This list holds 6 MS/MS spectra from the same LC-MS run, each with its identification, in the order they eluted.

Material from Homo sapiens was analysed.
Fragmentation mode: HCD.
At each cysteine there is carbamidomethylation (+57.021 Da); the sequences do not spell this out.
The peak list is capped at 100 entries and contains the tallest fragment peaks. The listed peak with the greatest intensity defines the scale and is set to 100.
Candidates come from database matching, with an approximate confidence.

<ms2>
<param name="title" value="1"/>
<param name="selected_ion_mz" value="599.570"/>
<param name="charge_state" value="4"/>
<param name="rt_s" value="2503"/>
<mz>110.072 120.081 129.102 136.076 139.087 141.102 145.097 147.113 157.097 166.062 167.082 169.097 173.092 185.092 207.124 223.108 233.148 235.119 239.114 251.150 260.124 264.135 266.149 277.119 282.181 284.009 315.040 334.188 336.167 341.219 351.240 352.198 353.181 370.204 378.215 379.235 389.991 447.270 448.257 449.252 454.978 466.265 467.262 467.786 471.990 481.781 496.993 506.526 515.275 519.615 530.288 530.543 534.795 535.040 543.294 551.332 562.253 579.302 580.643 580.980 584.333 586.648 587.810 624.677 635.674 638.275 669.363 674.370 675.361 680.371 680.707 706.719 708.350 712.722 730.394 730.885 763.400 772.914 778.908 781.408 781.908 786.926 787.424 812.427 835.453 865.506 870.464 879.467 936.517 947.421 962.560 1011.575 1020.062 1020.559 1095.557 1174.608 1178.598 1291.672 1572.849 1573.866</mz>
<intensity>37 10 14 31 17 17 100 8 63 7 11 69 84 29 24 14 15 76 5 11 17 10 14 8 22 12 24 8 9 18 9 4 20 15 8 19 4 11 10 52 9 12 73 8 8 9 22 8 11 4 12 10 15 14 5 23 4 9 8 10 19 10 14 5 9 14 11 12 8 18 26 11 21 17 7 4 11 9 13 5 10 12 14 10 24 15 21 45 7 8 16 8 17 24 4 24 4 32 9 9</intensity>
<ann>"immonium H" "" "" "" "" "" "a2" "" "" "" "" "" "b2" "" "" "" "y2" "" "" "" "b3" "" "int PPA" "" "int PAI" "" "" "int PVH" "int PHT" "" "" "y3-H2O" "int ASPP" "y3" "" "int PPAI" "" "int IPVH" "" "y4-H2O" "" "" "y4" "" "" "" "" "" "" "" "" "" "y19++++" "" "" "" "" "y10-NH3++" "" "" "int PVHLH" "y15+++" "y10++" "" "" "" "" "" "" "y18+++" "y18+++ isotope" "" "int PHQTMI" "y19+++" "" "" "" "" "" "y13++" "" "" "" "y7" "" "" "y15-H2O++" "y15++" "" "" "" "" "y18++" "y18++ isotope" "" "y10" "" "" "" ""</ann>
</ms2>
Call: TASPPAIPVHLHPHQTMIPHTL
Conf.: 90%
Bond coverage: 10 of 21

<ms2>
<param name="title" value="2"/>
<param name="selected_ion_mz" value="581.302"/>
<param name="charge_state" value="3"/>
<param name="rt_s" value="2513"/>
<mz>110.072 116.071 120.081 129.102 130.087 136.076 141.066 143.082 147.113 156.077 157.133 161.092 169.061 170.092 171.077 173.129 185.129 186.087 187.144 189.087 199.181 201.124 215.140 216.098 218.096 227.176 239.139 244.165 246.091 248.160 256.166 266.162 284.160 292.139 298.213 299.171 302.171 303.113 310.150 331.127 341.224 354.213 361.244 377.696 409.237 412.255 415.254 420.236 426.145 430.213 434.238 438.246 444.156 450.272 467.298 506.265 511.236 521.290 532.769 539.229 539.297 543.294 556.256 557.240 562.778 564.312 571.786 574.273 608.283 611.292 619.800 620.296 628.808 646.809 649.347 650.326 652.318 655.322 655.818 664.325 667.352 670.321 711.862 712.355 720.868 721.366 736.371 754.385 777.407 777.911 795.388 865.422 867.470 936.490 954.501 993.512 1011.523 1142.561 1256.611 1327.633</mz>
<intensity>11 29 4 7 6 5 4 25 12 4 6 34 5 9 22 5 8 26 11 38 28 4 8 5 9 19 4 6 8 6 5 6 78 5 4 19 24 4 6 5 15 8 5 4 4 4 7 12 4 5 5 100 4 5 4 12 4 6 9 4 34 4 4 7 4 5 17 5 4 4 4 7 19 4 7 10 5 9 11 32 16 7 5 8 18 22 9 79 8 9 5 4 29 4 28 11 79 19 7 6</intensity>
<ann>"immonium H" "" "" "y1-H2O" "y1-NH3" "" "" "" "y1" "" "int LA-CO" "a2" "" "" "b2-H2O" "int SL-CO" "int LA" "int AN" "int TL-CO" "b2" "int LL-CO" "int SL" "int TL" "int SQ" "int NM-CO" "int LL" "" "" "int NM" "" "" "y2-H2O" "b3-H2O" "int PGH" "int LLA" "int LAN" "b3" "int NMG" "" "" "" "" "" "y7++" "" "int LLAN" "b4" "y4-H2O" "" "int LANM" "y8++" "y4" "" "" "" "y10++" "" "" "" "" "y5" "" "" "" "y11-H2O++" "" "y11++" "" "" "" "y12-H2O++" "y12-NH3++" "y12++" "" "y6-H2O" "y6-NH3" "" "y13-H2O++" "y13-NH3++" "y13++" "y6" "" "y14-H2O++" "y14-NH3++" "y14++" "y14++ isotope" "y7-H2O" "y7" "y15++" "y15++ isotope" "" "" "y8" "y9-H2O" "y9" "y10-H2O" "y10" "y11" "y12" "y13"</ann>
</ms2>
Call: STLLANMGSLSQTPGHK
Conf.: 99%
Bond coverage: 13 of 16

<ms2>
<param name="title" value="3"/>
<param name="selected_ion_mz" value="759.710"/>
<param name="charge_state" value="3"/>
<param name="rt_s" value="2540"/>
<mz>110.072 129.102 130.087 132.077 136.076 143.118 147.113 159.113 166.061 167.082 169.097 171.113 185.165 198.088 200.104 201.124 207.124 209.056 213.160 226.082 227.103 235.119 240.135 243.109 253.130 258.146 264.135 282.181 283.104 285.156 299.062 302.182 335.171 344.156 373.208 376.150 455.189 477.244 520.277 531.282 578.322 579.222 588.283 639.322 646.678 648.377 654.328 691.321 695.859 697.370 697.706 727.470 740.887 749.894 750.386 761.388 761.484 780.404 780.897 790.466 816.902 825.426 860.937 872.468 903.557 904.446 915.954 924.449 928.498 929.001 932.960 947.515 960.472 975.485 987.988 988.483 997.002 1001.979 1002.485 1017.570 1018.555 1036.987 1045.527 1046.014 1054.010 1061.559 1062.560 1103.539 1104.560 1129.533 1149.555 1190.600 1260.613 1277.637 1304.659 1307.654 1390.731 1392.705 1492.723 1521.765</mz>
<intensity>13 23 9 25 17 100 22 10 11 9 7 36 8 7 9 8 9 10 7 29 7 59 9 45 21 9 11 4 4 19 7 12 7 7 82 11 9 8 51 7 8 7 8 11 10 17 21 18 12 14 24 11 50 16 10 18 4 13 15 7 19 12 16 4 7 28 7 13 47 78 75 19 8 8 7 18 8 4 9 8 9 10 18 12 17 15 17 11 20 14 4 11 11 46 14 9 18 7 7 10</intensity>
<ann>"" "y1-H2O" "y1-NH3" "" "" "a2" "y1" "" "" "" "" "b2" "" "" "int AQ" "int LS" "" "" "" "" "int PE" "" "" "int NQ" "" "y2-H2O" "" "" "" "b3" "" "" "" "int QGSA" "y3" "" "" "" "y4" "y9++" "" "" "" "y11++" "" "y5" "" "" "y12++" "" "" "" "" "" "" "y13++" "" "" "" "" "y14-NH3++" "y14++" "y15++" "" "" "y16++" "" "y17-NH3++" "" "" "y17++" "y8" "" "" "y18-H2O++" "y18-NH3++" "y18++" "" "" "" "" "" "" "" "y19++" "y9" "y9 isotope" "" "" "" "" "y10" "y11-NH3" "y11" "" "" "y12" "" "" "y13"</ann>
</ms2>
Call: GINQGSAQMLSENGELKFPEK
Conf.: 99%
Bond coverage: 16 of 20

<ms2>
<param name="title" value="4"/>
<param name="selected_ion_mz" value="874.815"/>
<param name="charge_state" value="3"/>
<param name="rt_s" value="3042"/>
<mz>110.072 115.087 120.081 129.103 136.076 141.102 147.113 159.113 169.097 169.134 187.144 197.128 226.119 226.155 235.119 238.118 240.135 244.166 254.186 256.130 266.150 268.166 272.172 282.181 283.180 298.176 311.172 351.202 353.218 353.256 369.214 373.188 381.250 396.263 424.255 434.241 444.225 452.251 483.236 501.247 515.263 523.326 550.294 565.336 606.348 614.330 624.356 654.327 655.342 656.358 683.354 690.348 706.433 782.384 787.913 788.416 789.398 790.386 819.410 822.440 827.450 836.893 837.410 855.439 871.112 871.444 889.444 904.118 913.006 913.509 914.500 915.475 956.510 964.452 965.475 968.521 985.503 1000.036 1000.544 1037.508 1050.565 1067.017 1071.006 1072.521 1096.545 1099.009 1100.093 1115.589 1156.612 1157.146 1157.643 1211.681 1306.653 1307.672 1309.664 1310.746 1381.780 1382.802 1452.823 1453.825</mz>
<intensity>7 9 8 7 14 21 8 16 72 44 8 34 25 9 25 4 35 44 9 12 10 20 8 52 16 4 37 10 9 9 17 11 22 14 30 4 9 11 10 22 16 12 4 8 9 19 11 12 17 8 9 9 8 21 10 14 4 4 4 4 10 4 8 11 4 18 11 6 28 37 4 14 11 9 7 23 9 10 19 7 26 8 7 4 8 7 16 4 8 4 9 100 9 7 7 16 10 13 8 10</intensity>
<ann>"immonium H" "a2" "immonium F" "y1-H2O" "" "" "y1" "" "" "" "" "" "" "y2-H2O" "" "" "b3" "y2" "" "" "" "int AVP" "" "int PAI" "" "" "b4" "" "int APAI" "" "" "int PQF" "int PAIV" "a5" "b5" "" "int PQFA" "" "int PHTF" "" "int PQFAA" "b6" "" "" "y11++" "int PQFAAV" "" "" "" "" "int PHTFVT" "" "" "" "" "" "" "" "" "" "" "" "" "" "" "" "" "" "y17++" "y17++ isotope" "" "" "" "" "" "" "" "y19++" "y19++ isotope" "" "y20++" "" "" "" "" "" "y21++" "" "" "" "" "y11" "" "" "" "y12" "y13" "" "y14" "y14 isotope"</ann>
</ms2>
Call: AAPAIVTSSPQFAAVPHTFVTTALPK
Conf.: 98%
Bond coverage: 12 of 25

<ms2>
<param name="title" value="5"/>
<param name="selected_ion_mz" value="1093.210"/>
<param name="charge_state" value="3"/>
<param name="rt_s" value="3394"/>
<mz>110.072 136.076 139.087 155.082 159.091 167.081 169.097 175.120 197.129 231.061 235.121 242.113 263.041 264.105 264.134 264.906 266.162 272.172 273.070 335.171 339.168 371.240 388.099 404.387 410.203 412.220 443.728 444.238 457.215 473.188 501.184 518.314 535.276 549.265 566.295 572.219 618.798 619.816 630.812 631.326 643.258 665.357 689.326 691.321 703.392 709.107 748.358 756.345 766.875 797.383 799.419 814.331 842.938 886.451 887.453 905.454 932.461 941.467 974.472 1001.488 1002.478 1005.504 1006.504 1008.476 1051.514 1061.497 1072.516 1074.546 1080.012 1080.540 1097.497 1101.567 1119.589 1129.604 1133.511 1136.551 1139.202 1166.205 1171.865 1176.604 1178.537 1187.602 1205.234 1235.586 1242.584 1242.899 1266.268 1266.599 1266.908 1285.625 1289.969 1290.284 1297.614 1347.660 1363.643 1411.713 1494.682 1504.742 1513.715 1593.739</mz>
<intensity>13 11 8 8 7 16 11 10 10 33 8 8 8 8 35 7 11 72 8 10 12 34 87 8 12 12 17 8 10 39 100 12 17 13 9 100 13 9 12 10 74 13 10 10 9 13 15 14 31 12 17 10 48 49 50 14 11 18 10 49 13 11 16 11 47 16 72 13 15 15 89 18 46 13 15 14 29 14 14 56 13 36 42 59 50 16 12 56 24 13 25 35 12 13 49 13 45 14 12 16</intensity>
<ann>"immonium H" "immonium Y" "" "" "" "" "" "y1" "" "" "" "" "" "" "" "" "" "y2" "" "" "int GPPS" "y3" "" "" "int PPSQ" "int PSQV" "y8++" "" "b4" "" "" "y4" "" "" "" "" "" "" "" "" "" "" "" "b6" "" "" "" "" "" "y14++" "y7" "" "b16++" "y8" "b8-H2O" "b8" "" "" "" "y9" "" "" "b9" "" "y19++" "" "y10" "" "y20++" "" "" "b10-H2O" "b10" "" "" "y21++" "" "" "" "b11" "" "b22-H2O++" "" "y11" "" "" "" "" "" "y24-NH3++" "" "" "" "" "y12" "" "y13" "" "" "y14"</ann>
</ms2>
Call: (pyro)-QTMIPHTLTLGPPSQVVMQYADSGSHFVPR
Conf.: 99%
Bond coverage: 18 of 29

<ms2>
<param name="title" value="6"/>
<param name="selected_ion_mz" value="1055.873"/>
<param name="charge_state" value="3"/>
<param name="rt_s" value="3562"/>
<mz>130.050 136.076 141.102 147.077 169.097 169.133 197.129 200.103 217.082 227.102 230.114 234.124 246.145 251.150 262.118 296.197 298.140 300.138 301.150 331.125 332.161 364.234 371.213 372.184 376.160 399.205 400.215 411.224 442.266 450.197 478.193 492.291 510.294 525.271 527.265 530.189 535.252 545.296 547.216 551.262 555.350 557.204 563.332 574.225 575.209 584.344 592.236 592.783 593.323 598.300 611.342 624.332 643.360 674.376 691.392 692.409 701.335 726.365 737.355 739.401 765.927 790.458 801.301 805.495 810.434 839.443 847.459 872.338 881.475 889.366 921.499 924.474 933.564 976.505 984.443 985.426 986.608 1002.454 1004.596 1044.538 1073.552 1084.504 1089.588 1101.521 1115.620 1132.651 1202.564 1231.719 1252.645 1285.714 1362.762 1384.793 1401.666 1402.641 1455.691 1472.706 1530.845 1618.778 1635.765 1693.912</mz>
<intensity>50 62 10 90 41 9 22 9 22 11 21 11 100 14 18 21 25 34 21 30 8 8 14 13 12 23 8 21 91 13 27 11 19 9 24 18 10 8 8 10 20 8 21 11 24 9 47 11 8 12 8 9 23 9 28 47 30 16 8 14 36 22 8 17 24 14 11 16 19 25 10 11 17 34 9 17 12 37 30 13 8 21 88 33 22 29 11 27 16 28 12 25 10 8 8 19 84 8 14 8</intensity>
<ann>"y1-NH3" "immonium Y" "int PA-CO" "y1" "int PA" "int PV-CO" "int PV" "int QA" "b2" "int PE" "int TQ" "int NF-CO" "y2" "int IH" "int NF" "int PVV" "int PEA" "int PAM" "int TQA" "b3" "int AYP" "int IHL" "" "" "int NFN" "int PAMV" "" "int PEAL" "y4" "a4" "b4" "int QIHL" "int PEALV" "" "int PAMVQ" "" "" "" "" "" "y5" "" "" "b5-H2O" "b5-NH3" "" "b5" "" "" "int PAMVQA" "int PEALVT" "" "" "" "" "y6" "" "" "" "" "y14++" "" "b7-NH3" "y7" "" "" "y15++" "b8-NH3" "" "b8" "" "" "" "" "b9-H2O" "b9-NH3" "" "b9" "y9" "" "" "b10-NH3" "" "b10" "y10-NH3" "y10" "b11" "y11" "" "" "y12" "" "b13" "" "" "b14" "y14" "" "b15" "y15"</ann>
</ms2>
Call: SENFNPEALVTQAAYPAMVQAQIHLPVVQ
Conf.: 99%
Bond coverage: 21 of 28